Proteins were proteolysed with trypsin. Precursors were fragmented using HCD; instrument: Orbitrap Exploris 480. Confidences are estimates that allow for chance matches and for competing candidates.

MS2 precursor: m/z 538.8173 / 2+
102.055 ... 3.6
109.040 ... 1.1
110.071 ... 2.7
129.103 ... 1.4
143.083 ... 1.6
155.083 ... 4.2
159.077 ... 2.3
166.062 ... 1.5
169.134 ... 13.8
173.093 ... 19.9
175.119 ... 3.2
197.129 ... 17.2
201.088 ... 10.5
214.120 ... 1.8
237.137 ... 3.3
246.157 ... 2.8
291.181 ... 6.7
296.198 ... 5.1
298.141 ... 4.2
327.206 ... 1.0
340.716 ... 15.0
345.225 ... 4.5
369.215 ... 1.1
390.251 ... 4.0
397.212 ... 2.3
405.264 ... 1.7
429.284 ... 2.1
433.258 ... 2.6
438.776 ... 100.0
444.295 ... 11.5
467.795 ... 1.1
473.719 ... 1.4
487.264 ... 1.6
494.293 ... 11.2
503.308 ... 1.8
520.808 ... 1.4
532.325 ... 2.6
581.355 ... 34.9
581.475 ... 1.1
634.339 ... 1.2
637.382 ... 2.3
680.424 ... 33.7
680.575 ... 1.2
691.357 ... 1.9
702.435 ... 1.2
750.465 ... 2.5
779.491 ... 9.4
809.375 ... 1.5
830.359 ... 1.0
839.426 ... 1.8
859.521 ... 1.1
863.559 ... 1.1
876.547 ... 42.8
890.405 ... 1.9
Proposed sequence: AEPVVHVVAR
Reliability: 0.99
Lower-ranked matches: none
Backbone bonds with an ion: 8 of 9; Observed mass: 1075.620 Da
Interpreted peaks: y1 at 175.119, y2 at 246.157, y3 at 345.225, y4 at 444.295, y5 at 581.355, y5++ at 291.181, y6 at 680.424, y6++ at 340.716, y7 at 779.491, y7++ at 390.251, y8 at 876.547, y8++ at 438.776, b2 at 201.088, b3 at 298.141, b4 at 397.212, y8-NH3 at 859.521, y9-H2O++ at 494.293, a2 at 173.093, a4 at 369.215, int PV-CO at 169.134, int PV at 197.129, int VH at 237.137, int PVV at 296.198, int PVVH at 433.258, int PVVHV at 532.325, Imm-E at 102.055, Imm-H at 110.071